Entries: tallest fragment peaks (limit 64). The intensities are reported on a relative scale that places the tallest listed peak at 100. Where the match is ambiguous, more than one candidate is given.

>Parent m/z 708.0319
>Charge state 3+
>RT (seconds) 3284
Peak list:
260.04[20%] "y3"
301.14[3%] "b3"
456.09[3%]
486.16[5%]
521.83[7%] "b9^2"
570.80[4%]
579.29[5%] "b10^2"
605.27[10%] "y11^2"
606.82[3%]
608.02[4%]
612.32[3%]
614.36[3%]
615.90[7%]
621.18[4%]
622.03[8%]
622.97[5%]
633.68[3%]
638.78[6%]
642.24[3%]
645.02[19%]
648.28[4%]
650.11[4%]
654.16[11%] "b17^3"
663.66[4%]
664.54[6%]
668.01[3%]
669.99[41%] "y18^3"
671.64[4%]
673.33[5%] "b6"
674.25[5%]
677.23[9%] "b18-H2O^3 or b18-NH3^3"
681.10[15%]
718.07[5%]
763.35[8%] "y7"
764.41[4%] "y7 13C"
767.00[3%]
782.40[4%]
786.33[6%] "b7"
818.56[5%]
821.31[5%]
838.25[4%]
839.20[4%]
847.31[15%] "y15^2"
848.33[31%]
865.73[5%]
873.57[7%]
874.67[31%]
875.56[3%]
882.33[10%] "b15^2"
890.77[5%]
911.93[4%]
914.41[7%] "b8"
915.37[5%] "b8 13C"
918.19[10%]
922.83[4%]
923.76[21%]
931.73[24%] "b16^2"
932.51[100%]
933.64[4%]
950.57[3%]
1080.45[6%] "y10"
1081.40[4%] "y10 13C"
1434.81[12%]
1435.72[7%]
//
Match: DGQKPFLKKDSDFKEVPSG
Reliability: 99%
Not ruled out: none in contention
Modifications: none
Chemical formula: C95H148N24O31
Calculated monoisotopic mass: 2121.0742 Da
Precursor neutral mass: 2121.074 Da

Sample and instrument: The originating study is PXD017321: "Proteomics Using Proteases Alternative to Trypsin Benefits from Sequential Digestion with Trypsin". The sample under study is from Schizosaccharomyces pombe OY26. Recorded for this sample: strain: oy26; material: whole cell lysate; extract: in-gel digest with AspN. The peptides come from proteins digested with Asp-N. Acquired on LTQ Orbitrap Elite with CID. Fragment tolerance: 0.5 m/z.